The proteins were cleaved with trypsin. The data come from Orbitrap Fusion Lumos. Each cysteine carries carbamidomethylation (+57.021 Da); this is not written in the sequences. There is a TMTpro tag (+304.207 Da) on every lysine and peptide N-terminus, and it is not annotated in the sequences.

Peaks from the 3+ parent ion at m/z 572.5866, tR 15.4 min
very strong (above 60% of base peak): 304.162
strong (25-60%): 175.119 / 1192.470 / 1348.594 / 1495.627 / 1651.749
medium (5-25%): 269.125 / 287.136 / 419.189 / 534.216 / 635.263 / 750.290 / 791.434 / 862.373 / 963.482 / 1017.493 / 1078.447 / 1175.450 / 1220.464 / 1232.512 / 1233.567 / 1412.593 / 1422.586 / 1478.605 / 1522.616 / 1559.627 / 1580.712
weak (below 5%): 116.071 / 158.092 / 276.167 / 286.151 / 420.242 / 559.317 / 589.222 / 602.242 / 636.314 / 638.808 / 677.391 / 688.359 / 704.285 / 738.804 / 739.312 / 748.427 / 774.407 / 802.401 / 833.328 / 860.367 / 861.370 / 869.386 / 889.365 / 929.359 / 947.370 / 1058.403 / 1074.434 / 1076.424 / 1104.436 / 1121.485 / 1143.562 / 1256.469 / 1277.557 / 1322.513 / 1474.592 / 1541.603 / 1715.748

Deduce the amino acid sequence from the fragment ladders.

From precursor m/z 572.5866 and charge 3+, the neutral mass comes to 1714.738 Da.

y ions in order from the C-terminus, measured from water plus a proton (19.018):
y1 175.119: +156.101 = R
y2 304.162: +129.043 = E
y3 419.189: +115.027 = D
y4 534.216: +115.027 = D
y5 635.263: +101.047 = T
y6 750.290: +115.027 = D
From the last y ion to the whole peptide (MH+): 965.46 = a stretch of undetermined residues

b series from the N-terminal end, starting value H+ (1.007):
b1 420.242: +419.235 = D with the terminal +304.21
b ion 1412.593: +992.351 = a stretch of undetermined residues
Taking water and the last b ion from MH+ leaves 285.14 = tentatively E + R, or V + W, order unknown

b 420.242 plus y 750.290 differs from the neutral mass plus two protons by 546.22 = a stretch of undetermined residues

Combined: D[546.22 Da]DTDDER. These steps give only the mass of each gap.

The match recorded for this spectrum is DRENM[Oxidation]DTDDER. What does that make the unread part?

The gap of 546.22 is RENM[Oxidation], calculated 546.222.
Total: 1714.739 Da calculated, 1714.738 Da from the precursor.

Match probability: 99%
Ions assigned:
  175.12 y1
  304.16 y2
  419.19 y3
  534.22 y4
  635.26 y5
  750.29 y6
  420.24 b1
  1412.59 b9
  158.09 y1-NH3
  286.15 y2-H2O
  287.14 y2-NH3
  833.33 y7-CH4SO
  947.37 y8-CH4SO
  1232.51 y10-CH4SO
  559.32 b2-NH3
  688.36 b3-NH3
  802.40 b4-NH3
  1017.49 b6-CH4SO
  1233.57 b8-CH4SO
  1348.59 b9-CH4SO
  677.39 a3
  1715.75 precursor